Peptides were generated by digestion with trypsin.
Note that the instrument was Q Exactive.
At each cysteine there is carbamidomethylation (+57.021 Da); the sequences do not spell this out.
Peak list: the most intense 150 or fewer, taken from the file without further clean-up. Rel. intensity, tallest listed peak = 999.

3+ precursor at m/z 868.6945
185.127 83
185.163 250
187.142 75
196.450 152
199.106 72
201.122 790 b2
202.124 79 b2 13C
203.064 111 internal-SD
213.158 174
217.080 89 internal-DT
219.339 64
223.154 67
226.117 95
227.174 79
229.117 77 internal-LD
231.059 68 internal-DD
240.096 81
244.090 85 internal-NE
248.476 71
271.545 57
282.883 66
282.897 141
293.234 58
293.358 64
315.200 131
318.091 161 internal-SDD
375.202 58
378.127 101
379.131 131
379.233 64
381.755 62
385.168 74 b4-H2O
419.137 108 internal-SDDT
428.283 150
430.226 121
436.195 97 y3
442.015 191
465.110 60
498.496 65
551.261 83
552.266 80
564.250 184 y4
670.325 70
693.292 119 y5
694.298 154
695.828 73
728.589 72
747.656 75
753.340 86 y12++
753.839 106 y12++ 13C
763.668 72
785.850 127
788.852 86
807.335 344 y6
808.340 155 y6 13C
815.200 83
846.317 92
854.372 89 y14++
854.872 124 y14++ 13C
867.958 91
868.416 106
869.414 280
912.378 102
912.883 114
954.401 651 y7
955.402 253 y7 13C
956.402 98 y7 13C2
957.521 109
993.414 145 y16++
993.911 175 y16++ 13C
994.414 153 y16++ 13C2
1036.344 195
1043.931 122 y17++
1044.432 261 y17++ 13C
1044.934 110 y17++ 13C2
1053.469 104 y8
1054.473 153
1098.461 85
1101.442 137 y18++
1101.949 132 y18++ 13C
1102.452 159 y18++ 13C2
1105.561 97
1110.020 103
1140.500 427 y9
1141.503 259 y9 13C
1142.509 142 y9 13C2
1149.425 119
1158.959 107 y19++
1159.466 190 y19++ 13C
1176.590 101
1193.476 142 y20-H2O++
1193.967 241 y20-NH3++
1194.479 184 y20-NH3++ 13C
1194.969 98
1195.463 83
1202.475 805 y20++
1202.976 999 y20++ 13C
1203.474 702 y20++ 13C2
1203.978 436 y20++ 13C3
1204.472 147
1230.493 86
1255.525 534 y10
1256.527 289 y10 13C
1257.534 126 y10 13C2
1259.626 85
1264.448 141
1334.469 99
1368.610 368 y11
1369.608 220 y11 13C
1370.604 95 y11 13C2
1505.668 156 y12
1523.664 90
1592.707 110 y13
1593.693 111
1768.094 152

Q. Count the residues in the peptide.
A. 22 residues long.

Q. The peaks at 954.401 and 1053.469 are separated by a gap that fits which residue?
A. They sit 99.068 apart, and that matches valine (V) (residue mass 99.068).

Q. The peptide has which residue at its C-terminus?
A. Arginine (R)

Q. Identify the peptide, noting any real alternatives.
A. SISDDTYDDSHLDSVFNEQTCR
Probability correct: 0.99

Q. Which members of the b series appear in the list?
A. b2.